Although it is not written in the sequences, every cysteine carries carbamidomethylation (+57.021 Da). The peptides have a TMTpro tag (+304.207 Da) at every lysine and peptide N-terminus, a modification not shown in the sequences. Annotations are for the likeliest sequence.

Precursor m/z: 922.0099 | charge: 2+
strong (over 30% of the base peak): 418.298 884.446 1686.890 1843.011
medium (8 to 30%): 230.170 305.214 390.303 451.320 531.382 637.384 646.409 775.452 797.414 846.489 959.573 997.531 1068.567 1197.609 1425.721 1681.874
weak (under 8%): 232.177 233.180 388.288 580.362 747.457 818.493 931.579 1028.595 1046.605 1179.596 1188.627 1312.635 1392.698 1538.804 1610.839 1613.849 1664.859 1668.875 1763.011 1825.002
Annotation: 1843.011 is precursor, 884.446 is y5, 418.298 is b1, 846.489 is b5, 646.409 is b3, 959.573 is b6, 451.320 is y1, 775.452 is b4, 305.214 is whole tag, 637.384 is y3, 1197.609 is y8, 797.414 is y4, 531.382 is b2, 390.303 is a1, 1425.721 is y10, 997.531 is y6, 1068.567 is y7, 1312.635 is y9, 1046.605 is b7, 1392.698 is b10, 580.362 is y2, 931.579 is a6, 1179.596 is y8-H2O, 1188.627 is b8-H2O, 818.493 is a5, 747.457 is a4, 1028.595 is b7-H2O
Suggested sequence: LLDEAISCGEK
Confidence: 0.99
Monoisotopic mass: 1842.0054 Da
Share of listed intensity explained: 74%
Cleavages seen: 10 of 10
Species: Python bivittatus
Measured neutral mass: 1842.005 Da
Order not shown by the fragments: none

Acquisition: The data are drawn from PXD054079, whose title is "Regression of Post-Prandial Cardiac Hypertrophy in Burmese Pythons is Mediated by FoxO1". Source species: Python bivittatus. Sample details: material: heart ventricle tissue; mixed: pooled feeding timepoints (TMT multiplex). The protease here was trypsin. MS used: Q Exactive HF-X. Peaks come from MaxQuant's processed lists, in which most multiply charged fragments are given as 1+.